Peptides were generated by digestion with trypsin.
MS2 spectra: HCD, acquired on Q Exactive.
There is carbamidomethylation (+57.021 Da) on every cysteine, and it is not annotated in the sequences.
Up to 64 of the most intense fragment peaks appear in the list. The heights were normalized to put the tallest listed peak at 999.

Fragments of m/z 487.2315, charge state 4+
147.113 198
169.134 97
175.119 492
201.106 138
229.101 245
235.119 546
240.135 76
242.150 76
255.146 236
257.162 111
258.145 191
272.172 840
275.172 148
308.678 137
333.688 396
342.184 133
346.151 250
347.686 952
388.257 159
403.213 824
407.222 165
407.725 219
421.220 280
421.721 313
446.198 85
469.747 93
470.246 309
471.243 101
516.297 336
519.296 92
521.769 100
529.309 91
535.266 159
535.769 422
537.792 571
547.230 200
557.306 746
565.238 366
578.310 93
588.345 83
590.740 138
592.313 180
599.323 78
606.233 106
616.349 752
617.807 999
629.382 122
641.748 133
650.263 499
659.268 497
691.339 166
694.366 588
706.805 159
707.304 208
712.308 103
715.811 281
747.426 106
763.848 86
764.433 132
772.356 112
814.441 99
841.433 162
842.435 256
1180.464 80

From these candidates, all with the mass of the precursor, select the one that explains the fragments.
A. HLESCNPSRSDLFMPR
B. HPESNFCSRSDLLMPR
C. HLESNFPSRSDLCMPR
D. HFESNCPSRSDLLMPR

B
Tally of matched b and y ions: 4 for A, 14 for B, 4 for C and 9 for D.

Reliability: 0.99
Labelled peaks:
617.807,y10^2
272.172,y2
403.213,y3
537.792,y9^2
235.119,b2
650.263,b11-H2O^2
659.268,b11^2
175.119,y1
565.238,b5
516.297,y4
715.811,b12^2
346.151,b3-H2O
229.101,int MP
255.146,y2-NH3
707.304,b12-NH3^2
547.230,b5-H2O
691.339,y11^2
407.222,y7-H2O^2
706.805,b12-H2O^2
201.106,int MP-CO
342.184,int LMP
629.382,y5
772.356,b13^2
712.308,b6
446.198,int SRSD
Apparently also in the isolation window: SRALEHFPMLQK [z=3] - y1 147.113, y2 275.172, y3 388.257, y4 519.296, b5 557.306, y5 616.349, b6 694.366, b7 841.433